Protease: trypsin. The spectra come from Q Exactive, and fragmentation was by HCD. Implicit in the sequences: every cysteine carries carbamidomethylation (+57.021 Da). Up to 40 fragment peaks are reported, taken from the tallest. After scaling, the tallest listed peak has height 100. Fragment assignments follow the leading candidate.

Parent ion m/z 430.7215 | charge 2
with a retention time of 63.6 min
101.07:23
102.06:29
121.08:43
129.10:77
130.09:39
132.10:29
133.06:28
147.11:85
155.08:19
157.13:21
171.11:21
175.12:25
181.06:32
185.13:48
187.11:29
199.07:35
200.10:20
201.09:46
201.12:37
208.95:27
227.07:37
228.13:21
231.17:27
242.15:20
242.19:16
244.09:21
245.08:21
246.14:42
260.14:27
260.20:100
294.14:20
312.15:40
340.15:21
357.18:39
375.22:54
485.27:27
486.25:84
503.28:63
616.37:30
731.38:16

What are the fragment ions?
y1+ +K 147.11
y2+ +L 260.20
y3+ +D 375.22
y4+ +Q 503.28
y5+ +I 616.37
b2+ +ED 245.08
y1-H2O+ 129.10
y1-NH3+ 130.09
y2-H2O+ 242.19
y4-H2O+ 485.27
y4-NH3+ 486.25
b2-H2O+ 227.07
b3-H2O+ 340.15
a1+ 102.06
internal IQ 242.15
internal QD 244.09
internal DIQ 357.18
Q immonium 101.07

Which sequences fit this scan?
EDIQDLK
Probability: 99%
Could also be: n/a

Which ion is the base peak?
At m/z 260.20: y2+, corresponding to the last 2 residues (LK), charge 1+.

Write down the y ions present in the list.
y1, y2, y3, y4 and y5.